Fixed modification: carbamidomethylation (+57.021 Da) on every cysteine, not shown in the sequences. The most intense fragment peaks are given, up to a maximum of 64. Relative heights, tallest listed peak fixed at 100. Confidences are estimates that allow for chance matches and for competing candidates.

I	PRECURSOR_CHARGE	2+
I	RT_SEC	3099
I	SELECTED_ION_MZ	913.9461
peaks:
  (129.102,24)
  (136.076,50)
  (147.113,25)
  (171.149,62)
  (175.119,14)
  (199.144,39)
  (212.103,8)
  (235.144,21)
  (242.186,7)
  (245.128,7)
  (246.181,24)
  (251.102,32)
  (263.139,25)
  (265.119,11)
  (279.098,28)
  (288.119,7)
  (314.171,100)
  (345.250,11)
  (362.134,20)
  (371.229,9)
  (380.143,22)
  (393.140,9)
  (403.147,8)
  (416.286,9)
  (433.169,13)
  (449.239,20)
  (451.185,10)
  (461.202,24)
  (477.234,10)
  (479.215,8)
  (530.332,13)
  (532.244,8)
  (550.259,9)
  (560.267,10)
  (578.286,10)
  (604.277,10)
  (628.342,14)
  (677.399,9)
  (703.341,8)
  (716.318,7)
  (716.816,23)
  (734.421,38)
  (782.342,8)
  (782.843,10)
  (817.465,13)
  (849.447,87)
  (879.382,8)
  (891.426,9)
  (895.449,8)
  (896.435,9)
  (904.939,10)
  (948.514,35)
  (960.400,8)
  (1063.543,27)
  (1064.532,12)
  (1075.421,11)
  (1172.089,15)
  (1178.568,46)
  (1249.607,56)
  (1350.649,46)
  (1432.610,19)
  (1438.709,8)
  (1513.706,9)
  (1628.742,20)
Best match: VVDYTADDVN(deam)GFNAVVK (prob. 99%)
Elemental formula: C81H123N19O29; Theoretical neutral mass: 1825.8734 Da; Bonds covered: 15 of 16; Protein: Uncharacterized protein (PSYICH_LOCUS6125, A0A9P0GCN1); Protein positions: 111-127; Species: Psylliodes chrysocephalus; Stretches of unproven order: none
Ions assigned:
| m/z | ion |
|---|---|
| 129.102 | y1-H2O |
| 136.076 | imm. Y |
| 147.113 | y1 |
| 171.149 | a2 |
| 199.144 | b2 |
| 246.181 | y2 |
| 251.102 | int(DY-CO) |
| 265.119 | int(YT) |
| 279.098 | int(DY) |
| 288.119 | int(TAD) |
| 314.171 | b3 |
| 345.250 | y3 |
| 362.134 | int(DYT-H2O) |
| 380.143 | int(DYT) |
| 403.147 | int(TADD) |
| 416.286 | y4 |
| 449.239 | a4 |
| 451.185 | int(DYTA) |
| 477.234 | b4 |
| 479.215 | int(VDYT) |
| 530.332 | y5 |
| 560.267 | b5-H2O |
| 578.286 | b5 |
| 677.399 | y6 |
| 734.421 | y7 |
| 849.447 | y8 |
| 879.382 | b8 |
| 904.939 | parent-H2O²⁺ |
| 948.514 | y9 |
| 1063.543 | y10 |
| 1178.568 | y11 |
| 1249.607 | y12 |
| 1350.649 | y13 |
| 1513.706 | y14 |
| 1628.742 | y15 |

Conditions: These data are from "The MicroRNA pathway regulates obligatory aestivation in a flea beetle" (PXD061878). organism=Psylliodes chrysocephalus. Sample conditions: material: whole body, adult females (pool of 4). Protease: trypsin. Measured on Q Exactive (HCD).